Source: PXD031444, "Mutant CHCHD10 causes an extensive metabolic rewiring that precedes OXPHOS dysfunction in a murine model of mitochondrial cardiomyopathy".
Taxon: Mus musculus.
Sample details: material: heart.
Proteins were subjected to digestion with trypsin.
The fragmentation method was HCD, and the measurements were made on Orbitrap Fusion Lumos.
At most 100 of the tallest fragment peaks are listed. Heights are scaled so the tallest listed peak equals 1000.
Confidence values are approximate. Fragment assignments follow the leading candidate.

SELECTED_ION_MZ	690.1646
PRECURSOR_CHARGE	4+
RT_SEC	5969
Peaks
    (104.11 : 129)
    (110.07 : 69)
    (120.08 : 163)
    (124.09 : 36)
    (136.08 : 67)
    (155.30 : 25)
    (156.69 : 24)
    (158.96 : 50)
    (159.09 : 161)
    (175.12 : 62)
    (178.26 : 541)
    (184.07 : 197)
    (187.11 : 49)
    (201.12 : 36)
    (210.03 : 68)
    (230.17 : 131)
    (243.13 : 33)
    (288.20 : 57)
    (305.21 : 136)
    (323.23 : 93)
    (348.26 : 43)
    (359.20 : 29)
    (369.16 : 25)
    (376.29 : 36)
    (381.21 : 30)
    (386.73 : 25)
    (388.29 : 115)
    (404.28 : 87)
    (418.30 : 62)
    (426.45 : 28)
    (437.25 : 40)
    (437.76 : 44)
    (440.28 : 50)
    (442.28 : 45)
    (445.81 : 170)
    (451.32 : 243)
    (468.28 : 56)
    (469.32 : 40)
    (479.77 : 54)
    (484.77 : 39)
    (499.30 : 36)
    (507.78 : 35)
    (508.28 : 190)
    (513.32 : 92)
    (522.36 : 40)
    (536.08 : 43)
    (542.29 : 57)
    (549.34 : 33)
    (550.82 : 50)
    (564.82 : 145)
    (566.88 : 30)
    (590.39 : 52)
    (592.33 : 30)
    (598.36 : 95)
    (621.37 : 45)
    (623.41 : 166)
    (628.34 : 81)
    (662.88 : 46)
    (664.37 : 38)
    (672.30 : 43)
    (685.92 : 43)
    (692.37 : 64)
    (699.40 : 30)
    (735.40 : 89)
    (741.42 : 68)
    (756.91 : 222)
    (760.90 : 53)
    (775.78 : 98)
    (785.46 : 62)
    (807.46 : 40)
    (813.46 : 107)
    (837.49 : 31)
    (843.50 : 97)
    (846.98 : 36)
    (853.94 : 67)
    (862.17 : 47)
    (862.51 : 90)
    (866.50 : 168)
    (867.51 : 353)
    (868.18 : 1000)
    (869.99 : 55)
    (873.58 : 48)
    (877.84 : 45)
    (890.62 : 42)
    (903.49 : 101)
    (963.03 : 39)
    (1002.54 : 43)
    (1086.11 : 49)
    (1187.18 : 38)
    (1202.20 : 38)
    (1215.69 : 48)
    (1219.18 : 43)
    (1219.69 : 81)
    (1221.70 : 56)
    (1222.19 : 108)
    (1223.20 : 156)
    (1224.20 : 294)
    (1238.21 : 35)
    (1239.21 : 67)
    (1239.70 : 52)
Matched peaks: 451.32 [y1+], 445.81 [y5++], 566.88 [y7++], 623.41 [y8++], 785.46 [y14+++], 404.28 [b1+], 469.32 [b3++], 598.36 [b5++], 699.40 [b6++], 756.91 [b7++], 813.46 [b8++], 869.99 [b9++], 963.03 [b11++], 590.39 [y2-NH3+], 873.58 [y5-NH3+], 837.49 [y11-H2O++], 376.29 [a1+], 159.09 [imm W], 305.21 [tag ion]
Top candidate: [+304.2071]-VTK[+304.2071]EEW[+15.9949]DIIEGLIRK[+304.2071]
Conf.: 90%
Modified residues: a TMTpro tag on the N-terminus, a TMTpro tag on K3, oxidation on W6 and a TMTpro tag on K15; Chemical formula: C107[13C]21H212N24[15N]6O35; Intensity explained: 20%; Cleavages seen: 10 of 14; Protein's organism: Mus musculus; Measured neutral mass: 2756.629 Da; Order taken from the database: T2-K3, L12-R14